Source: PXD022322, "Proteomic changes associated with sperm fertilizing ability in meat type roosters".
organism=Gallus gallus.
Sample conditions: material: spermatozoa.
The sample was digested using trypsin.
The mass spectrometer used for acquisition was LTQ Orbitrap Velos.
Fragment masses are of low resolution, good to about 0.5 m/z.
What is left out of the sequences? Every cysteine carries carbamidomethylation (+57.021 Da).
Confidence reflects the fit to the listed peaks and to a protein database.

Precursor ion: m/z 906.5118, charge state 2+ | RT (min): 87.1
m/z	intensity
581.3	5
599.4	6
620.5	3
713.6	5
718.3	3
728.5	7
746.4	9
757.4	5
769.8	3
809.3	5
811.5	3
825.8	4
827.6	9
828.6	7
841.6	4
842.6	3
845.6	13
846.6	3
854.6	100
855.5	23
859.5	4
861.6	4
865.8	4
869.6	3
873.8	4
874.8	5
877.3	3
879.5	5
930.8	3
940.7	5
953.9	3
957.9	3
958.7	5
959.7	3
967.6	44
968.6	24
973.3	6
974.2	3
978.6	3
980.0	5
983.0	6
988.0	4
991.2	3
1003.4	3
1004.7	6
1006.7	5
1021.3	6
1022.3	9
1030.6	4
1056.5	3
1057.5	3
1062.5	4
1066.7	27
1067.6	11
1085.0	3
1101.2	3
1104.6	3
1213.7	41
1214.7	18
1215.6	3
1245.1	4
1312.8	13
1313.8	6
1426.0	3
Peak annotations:
mz,ion
620.5,y5
757.4,y6
854.6,y7
967.6,y8
1066.7,y9
1213.7,y10
1312.8,y11
1426.0,y12
599.4,b6
746.4,b7
845.6,b8
958.7,b9
581.3,b6-H2O
728.5,b7-H2O
940.7,b9-H2O
827.6,y14^2+ or b8-H2O
846.6,b8 13C
855.5,y7 13C
959.7,b9 13C
968.6,y8 13C
1067.6,y9 13C
1214.7,y10 13C
1313.8,y11 13C
Best hit: GTDILVFVLPHQFIGR, probability 99%
Formula: C86H134N22O21 | Precursor error: -0.2 ppm | Bond coverage: 8 of 15 | Protein's organism: Gallus gallus | Neutral mass: 1811.009 Da | Order not shown by the fragments: G1-I4, Q12-R16